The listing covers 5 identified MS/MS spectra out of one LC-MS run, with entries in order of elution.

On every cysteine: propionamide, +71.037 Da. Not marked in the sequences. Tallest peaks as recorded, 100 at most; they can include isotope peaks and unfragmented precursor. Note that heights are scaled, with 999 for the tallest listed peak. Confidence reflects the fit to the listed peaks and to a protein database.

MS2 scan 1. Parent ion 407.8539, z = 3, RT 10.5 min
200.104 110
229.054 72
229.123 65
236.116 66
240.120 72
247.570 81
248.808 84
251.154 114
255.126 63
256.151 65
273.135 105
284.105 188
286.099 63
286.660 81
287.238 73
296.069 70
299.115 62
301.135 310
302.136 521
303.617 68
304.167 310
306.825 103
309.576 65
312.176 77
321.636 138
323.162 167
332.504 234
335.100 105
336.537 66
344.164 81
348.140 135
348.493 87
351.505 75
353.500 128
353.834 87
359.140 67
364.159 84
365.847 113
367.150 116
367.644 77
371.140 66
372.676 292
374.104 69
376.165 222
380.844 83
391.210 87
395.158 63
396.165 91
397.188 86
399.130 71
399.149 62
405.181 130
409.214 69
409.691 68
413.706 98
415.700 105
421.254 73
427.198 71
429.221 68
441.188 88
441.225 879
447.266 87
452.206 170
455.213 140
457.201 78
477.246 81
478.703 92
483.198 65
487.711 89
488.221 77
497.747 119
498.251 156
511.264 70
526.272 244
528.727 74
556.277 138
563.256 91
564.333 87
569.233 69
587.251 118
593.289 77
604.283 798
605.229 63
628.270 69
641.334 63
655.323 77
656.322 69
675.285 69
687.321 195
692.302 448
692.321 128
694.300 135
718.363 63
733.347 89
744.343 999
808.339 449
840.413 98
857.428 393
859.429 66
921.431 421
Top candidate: YHLGM[Oxidation]YHER [confident, 99%]
Monoisotopic mass: 1220.5397 Da
Share of listed intensity explained: 42%
Cleavages seen: 7 of 8
Assigned peaks: 744.343 [y6-CH4SO], 441.225 [y3], 604.283 [y4], 808.339 [y6], 921.431 [y7], 857.428 [y7-CH4SO], 301.135 [b2], 304.167 [y2], 376.165 [y5(2+)], 687.321 [y5-CH4SO], 452.206 [y7-H2O(2+)], 455.213 [int HLGM[Oxidation]], 353.500 [y8(3+)], 587.251 [y4-NH3], 273.135 [a2], 396.165 [y6-NH3(2+)], 353.834 [y8(3+) iso1], 344.164 [y5-CH4SO(2+)], 367.644 [y5-NH3(2+)]

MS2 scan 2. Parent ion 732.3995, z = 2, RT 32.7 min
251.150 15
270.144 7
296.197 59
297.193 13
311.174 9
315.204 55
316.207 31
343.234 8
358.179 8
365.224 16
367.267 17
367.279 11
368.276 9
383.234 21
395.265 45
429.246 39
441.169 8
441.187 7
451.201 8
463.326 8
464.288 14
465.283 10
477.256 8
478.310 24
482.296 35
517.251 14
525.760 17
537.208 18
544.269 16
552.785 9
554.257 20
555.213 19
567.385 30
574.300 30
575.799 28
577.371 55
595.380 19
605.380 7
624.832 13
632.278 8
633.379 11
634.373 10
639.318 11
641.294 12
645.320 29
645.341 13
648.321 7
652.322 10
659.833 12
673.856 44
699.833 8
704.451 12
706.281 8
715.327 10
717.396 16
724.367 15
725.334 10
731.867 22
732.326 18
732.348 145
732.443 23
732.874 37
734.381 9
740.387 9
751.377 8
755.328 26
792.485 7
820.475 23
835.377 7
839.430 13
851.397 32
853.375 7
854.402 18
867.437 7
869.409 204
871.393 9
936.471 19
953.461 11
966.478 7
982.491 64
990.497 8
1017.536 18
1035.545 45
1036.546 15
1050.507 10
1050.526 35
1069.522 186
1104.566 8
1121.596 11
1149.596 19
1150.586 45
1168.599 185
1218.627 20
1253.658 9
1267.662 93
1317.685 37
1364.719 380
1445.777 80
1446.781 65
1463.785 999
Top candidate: VPVVSLHSTDNPAK [confident, 99%]
Monoisotopic mass: 1462.7780 Da
Share of listed intensity explained: 71%
Cleavages seen: 11 of 13
Assigned peaks: 1463.785 [prec], 1364.719 [y13], 869.409 [y8], 1069.522 [y10], 1168.599 [y11], 1267.662 [y12], 982.491 [y9], 296.197 [b3], 577.371 [b6-H2O], 315.204 [y3], 1035.545 [b10], 395.265 [b4], 1150.586 [y11-H2O], 673.856 [y13-H2O(2+)], 429.246 [y4], 1317.685 [b13], 482.296 [b5], 851.397 [y8-H2O], 567.385 [a6], 645.320 [y6], 575.799 [y11-H2O(2+)], 595.380 [b6], 1149.596 [b11], 1017.536 [b10-H2O], 367.267 [a4], 544.269 [y5], 1036.546 [b10 iso1], 251.150 [int LH], 464.288 [b5-H2O], 297.193 [y3-H2O], 1121.596 [a11], 715.327 [y7-NH3]

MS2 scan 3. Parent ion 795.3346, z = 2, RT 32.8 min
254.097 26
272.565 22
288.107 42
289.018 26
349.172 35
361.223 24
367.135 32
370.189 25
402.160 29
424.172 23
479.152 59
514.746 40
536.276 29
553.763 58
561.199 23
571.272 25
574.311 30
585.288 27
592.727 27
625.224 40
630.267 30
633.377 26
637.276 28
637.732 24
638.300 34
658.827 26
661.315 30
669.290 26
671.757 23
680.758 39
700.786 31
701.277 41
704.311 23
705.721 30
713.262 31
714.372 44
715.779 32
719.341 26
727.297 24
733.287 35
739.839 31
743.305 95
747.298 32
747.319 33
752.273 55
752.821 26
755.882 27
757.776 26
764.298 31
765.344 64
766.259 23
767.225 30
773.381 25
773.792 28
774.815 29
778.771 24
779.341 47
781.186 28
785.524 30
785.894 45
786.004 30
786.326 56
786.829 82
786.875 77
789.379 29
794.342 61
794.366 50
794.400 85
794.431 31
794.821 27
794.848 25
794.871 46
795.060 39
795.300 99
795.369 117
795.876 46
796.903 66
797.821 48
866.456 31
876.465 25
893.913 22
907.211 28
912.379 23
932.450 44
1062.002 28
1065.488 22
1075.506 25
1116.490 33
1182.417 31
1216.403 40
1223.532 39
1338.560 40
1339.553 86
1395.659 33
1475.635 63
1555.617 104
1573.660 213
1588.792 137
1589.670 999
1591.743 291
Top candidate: NHDEESLECLCR [probable, 90%]
Monoisotopic mass: 1588.6610 Da
Share of listed intensity explained: 29%
Cleavages seen: 6 of 11
Assigned peaks: 1589.670 [prec], 786.829 [prec-NH3(2+)], 765.344 [y5], 1475.635 [y11], 479.152 [b4-NH3], 786.326 [prec-H2O(2+)], 625.224 [b5], 1338.560 [y10], 1223.532 [y9], 349.172 [y2], 747.319 [y5-H2O], 367.135 [b3]

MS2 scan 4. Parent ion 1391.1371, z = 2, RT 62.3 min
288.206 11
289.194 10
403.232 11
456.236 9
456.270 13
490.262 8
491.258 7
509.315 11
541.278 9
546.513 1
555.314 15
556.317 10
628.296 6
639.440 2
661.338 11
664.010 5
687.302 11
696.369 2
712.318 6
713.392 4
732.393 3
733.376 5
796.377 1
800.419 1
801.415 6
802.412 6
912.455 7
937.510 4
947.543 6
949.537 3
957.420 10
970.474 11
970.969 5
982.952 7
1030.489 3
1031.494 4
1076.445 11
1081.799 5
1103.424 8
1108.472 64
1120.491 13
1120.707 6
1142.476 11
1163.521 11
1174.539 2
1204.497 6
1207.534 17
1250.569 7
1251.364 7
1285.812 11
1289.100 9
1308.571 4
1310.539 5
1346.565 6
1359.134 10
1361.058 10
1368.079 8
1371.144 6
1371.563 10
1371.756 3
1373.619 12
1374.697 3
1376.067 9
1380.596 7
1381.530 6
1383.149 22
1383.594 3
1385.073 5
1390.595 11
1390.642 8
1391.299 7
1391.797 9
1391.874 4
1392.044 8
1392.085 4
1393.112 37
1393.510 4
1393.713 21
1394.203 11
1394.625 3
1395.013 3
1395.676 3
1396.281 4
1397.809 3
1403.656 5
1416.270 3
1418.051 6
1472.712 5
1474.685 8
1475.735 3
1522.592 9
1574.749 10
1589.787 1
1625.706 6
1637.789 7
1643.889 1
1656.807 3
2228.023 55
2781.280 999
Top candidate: SPVTAVSASETSGDIATVCDSAGGGSDLR [probable, 90%]
Monoisotopic mass: 2780.2770 Da
Share of listed intensity explained: 65%
Cleavages seen: 13 of 28
Assigned peaks: 2781.280 [prec], 1108.472 [y11], 1207.534 [y12], 555.314 [b6], 1163.521 [y24(2+)], 661.338 [y7], 403.232 [y3], 288.206 [y2], 1574.749 [b17], 556.317 [b6 iso1], 1474.685 [y15-H2O], 490.262 [y4], 713.392 [b8], 1308.571 [y13], 1031.494 [b11 iso1], 1030.489 [b11], 1174.539 [b13], 800.419 [b9]

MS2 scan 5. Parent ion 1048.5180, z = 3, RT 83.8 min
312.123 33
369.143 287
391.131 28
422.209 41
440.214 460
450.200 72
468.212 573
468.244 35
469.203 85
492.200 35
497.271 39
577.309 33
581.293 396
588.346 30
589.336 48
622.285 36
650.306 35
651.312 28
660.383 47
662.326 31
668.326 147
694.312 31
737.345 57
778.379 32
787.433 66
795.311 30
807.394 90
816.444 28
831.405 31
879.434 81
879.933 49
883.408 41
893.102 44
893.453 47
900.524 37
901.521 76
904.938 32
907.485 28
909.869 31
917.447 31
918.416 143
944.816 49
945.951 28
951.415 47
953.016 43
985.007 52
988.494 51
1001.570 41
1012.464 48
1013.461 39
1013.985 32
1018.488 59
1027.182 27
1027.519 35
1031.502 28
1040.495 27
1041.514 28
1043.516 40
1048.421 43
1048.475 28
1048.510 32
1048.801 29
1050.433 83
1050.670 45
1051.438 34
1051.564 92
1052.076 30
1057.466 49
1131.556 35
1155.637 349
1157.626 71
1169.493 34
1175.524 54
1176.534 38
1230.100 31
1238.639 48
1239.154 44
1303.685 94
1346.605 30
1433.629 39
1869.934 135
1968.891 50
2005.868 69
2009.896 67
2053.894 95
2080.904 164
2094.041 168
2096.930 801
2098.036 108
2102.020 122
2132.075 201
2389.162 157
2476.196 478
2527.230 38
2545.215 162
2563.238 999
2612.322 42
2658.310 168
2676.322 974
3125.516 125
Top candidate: [Gln->pyro-Glu]-QAEGVLSSQEYVLSHTEM[Oxidation]PGTLQAADAAIK [confident, 99%]
Monoisotopic mass: 3142.5129 Da
Share of listed intensity explained: 60%
Cleavages seen: 15 of 29
Assigned peaks: 2563.238 [y24], 2676.322 [y25], 468.212 [b5], 2476.196 [y23], 440.214 [a5], 581.293 [b6], 1155.637 [y12], 369.143 [b4], 2132.075 [y20], 2658.310 [y25-H2O], 2545.215 [y24-H2O], 2389.162 [y22], 668.326 [b7], 1869.934 [y18], 450.200 [b5-H2O], 787.433 [y8], 737.345 [b8-H2O], 1175.524 [b11], 985.007 [y19(2+)], 944.816 [y27(3+)], 1012.464 [b10], 2612.322 [y25-CH4SO], 883.408 [b9], 1001.570 [y10], 497.271 [int PGTLQ], 1013.461 [b10 iso1], 1176.534 [b11 iso1], 900.524 [y9], 1027.519 [prec-CH4SO(3+) iso1], 650.306 [b7-H2O], 312.123 [b3], 1048.510 [prec(3+)], 1230.100 [y23-NH3(2+)], 588.346 [y6], 651.312 [b7-H2O iso1], 1027.182 [prec-CH4SO(3+)]

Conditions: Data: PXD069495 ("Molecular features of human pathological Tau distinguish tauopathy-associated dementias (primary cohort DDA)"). organism=Homo sapiens. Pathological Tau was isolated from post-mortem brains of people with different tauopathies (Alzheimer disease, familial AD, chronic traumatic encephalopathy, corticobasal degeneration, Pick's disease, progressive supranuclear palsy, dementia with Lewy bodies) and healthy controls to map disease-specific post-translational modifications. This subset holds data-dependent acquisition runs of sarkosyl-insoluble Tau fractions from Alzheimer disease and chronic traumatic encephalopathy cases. Sample conditions: material: cerebral cortex; clinical group: chronic traumatic encephalopathy; extract: sarkosyl-insoluble fraction. Protease used: trypsin. Spectra from timsTOF Pro.